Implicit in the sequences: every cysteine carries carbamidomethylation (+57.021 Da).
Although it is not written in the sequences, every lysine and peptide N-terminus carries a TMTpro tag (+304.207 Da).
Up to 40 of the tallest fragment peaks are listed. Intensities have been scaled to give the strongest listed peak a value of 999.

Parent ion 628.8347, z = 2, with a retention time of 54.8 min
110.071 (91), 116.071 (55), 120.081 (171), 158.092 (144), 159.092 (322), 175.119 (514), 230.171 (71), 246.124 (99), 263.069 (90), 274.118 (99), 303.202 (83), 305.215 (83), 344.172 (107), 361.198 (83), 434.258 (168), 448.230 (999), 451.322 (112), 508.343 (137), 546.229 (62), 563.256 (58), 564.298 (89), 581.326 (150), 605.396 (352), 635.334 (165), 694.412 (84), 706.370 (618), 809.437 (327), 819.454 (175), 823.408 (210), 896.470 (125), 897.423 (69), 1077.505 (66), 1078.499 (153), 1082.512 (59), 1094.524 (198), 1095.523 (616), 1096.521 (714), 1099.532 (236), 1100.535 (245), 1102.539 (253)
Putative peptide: EFLDSWR (99%)
Calculated mass: 1255.6522 Da; Share of listed intensity explained: 45%; Backbone bonds with an ion: 6 of 6; Taxon: Homo sapiens; Precursor neutral mass: 1255.655 Da; Order not shown by the fragments: none
Interpreted peaks:
| m/z | ion |
|---|---|
| 120.08 | Imm-F |
| 158.09 | y1-NH3 |
| 159.09 | Imm-W |
| 175.12 | y1 |
| 246.12 | internal-SW-CO |
| 274.12 | internal-SW |
| 305.22 | intact tag |
| 344.17 | y2-NH3 |
| 361.20 | y2 |
| 434.26 | b1 |
| 448.23 | y3 |
| 546.23 | y4-NH3 |
| 563.26 | y4 |
| 581.33 | b2 |
| 694.41 | b3 |
| 809.44 | b4 |
| 823.41 | y6 |
| 896.47 | b5 |

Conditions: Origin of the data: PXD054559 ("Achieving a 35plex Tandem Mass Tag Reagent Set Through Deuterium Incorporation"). The sample comes from Homo sapiens. Sample conditions: material: cells. The proteins had been digested by trypsin. Fragmentation = HCD.